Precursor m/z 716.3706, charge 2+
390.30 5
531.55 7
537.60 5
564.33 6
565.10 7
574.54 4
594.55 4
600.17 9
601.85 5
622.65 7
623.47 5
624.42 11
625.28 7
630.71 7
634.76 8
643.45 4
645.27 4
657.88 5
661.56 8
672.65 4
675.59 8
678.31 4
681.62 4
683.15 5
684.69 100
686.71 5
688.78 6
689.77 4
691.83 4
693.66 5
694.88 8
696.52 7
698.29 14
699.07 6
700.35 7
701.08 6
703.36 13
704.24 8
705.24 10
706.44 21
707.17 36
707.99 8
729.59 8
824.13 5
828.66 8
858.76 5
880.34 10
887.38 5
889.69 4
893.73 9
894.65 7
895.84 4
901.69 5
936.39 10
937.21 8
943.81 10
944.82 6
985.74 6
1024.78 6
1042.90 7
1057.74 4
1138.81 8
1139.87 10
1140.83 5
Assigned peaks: 531.55 y4; 630.71 y5 +V; 729.59 y6 +V; 828.66 y7 +V; 943.81 y8 +D; 1042.90 y9 +V; 390.30 b3 +[Acetyl]-M[Oxidation]EA; 703.36 b6 +VDV; 901.69 b8 +VV; 1057.74 b9 +R; 1024.78 y9-18; 707.17 precursor-18(2+); 944.82 y8 isotope
Best hit: [Acetyl]-M[Oxidation]EAVDVVVRPMK [secure, 99%]
Modified residues: acetylation on the N-terminus and oxidation on M1 | Precursor mass error: +0.3 ppm | From protein: Protein transport protein Sec61 subunit gamma (SELMODRAFT_228208, D8RRD8) | Location: 1-12 | Species: Selaginella moellendorffii | Measured neutral mass: 1430.727 Da | Order not shown by the fragments: M1-A3, P10-K12

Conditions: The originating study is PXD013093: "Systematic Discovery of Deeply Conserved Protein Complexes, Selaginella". The sample under study is from Selaginella moellendorffii. The sample: run type: fraction series; material: green tissue; extract: native protein extract, size exclusion chromatography; fraction: SEC fraction 04. The digest was prepared with trypsin. Instrument used: Orbitrap Fusion Lumos. Fragment m/z values are accurate only to about 0.5.